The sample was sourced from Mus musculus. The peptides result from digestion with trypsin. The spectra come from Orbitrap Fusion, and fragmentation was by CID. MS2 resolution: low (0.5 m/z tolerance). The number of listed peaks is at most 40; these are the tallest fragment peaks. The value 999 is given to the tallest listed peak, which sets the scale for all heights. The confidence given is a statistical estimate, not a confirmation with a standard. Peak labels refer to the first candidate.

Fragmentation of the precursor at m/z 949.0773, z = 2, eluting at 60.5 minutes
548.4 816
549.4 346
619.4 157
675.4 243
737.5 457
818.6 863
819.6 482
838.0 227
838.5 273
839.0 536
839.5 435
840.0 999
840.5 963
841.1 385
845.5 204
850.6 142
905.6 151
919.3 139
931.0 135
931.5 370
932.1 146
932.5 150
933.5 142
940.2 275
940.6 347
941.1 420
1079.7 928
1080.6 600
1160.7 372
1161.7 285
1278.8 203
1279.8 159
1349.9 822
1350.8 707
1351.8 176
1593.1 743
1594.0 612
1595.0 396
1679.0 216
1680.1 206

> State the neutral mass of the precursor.
1896.140 Da, where the mass equals 2 times (m/z − 1.00728).

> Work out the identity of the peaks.
548.4 = y2 +PK[+304.2054], 619.4 = y3 +A, 818.6 = y5 +AQ, 1160.7 = y8 +LND, 737.5 = b1 +[+304.2054]-K[+304.2054], 850.6 = b2 +L, 1079.7 = b4 +ND, 1278.8 = b6 +AQ, 1349.9 = b7 +A, 675.4 = b7^2, 940.2 = parent-H2O^2, 941.1 = parent-NH3^2, 549.4 = y2 13C, 819.6 = y5 13C, 1080.6 = b4 13C, 1161.7 = y8 13C, 1279.8 = b6 13C, 1350.8 = b7 13C

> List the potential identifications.
[+304.2054]-K[+304.2054]LNDAQAPK[+304.2054]
Confidence: very high, 99%
Not ruled out: none in contention